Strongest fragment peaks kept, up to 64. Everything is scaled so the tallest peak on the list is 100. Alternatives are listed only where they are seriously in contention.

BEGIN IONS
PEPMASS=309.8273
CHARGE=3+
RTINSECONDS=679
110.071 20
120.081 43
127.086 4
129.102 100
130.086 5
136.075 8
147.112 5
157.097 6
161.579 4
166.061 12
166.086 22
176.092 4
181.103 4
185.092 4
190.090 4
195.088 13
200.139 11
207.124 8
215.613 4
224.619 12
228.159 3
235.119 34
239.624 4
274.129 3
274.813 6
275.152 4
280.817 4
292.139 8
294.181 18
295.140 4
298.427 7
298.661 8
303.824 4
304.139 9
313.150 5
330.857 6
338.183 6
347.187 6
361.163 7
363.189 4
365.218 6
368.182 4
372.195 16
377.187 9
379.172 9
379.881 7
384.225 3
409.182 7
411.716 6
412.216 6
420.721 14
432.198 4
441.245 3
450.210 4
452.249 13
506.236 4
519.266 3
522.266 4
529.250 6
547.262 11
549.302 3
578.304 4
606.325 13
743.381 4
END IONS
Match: SPHGPSAKF - 0.99
Modifications: none; Calculated monoisotopic mass: 926.4610 Da; Precursor mass error: -1.0 ppm; Bonds covered: 8 of 8; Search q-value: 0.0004; Neutral mass: 926.460 Da; Residues whose order the peaks leave open: none
Fragment ions: imm F (120.081), y1 (166.086), imm H (110.071), y2 (294.181), y7²⁺ (372.195), y8²⁺ (420.721), y4 (452.249), y6 (606.325), internal-PHGPSA (547.262), b4 (379.172), b3-H2O (304.139), internal-PHG (292.139), b4-H2O (361.163), y3 (365.218), y8-H2O²⁺ M+1 (412.216), y8-H2O²⁺ (411.716), a2 (157.097), internal-GPSA (313.150), y7-H2O²⁺ (363.189), y7 (743.381), b3²⁺ (161.579), y8³⁺ (280.817), b2 (185.092), y5²⁺ (275.152), b4²⁺ (190.090), prec-H2O³⁺ (303.824), internal-PSAK (384.225), y5 (549.302)

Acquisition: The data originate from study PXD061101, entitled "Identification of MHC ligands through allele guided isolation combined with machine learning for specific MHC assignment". Material from Homo sapiens was analysed. Experimental condition: strain: LP-1; material: cell line MHC class I immunopeptides; extract: sequential acetonitrile elution (mix). Digestion protocol: none (no protease). These are HCD spectra acquired on Q Exactive.